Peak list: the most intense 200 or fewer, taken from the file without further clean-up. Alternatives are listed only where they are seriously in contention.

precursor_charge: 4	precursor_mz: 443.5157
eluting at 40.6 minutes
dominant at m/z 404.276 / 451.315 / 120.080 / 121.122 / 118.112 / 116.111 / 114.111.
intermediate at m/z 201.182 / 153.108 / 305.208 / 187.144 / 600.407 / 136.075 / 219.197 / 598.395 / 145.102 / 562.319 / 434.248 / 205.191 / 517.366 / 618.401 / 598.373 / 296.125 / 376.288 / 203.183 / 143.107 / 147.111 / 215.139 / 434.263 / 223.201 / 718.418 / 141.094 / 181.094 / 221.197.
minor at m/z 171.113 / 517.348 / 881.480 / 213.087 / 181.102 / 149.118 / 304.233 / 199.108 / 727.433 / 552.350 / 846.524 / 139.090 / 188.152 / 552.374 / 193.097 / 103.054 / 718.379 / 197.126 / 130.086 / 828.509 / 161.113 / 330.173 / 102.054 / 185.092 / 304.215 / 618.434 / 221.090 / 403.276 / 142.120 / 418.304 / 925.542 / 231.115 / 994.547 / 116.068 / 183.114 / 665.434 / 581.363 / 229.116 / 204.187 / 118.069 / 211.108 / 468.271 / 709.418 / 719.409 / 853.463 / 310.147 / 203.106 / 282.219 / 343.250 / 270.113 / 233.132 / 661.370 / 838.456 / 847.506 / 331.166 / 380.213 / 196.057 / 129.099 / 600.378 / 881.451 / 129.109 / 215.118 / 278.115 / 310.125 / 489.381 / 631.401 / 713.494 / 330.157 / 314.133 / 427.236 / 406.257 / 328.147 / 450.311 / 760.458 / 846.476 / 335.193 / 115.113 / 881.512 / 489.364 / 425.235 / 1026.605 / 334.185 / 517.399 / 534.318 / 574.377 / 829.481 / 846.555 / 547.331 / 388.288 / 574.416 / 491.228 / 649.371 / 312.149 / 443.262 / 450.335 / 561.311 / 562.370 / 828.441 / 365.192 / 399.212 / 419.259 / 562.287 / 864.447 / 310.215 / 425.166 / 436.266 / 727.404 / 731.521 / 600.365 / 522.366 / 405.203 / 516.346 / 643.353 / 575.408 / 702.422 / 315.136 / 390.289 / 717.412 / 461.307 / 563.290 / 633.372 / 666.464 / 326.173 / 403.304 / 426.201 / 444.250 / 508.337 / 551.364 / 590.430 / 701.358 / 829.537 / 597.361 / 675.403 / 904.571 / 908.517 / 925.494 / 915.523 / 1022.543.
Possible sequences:
1. (itraq8)-VLTIDPTEFK(itraq8): almost certain, 99%
Formula: C68[13C]14H135N17[15N]2O23
Explained intensity: 39%
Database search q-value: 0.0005
Source protein: Coatomer subunit alpha (COPA, A0ABI7WVH3)
Taxon: Felis catus
Precursor neutral mass: 1770.034 Da
Residues whose order the peaks leave open: I4-D5, P6-T7
Peaks accounted for:
404.276	b(1)
451.315	y(1)
121.122	reporter
118.112	reporter
116.111	reporter
114.111	reporter
600.407	b(3)-H2O
598.395	y(2)
517.366	b(2)
618.401	b(3)
296.125	internal-DPT-H2O
376.288	a(1)
727.433	y(3)
846.524	b(5)
828.509	b(5)-H2O
102.054	Imm-E
925.542	y(5)
581.363	y(2)-NH3
709.418	y(3)-H2O
713.494	b(4)-H2O
314.133	internal-DPT
115.113	reporter
489.364	a(2)
1026.605	b(7)-H2O
326.173	internal-IDP
908.517	y(5)-NH3
1022.543	y(6)-H2O

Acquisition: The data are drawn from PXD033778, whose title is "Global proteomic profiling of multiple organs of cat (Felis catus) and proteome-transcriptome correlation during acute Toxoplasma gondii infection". Source organism: Felis catus. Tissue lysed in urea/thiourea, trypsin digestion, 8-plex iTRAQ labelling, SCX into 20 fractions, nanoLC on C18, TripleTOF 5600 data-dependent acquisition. Peptides were produced with trypsin as the protease. The peptides were measured on TripleTOF 5600.